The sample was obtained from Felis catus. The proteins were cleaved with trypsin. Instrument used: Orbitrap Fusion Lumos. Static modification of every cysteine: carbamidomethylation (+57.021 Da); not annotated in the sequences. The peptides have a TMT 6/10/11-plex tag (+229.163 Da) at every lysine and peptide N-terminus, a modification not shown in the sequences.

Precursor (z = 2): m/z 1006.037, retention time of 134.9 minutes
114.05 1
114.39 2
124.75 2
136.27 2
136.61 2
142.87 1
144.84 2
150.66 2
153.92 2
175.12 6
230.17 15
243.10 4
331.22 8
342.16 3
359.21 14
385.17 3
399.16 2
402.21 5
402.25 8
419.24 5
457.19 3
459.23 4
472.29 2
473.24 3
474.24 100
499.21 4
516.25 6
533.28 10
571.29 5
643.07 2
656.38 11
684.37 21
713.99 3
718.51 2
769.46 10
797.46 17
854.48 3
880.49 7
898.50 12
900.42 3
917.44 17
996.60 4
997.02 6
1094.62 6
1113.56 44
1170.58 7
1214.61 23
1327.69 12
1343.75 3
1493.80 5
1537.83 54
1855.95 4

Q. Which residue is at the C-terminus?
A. Arginine (R)

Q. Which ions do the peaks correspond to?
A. y1 175.12 | intact tag 230.17 | a1 331.22 | b1 359.21 | int. PASE 385.17 | y3-NH3 402.21 | y3 419.24 | y8^2+ 459.23 | b2 474.24 | int. PASEN 499.21 | y4-NH3 516.25 | y4 533.28 | b3 571.29 | a4 656.38 | b4 684.37 | a5 769.46 | b5 797.46 | b6-H2O 880.49 | b6 898.50 | y8-NH3 900.42 | y8 917.44 | precursor-H2O^2+ 997.02 | b8 1094.62 | y10 1113.56 | y11 1214.61 | y12 1327.69 | y14 1537.83

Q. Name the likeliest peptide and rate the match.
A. EDPLLTPVPASENPFR
Reliability: very high
Alternatives: none

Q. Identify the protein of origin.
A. Guanine nucleotide-binding protein subunit gamma (GNG2, A0ABI7WGN8), residues 163 to 178.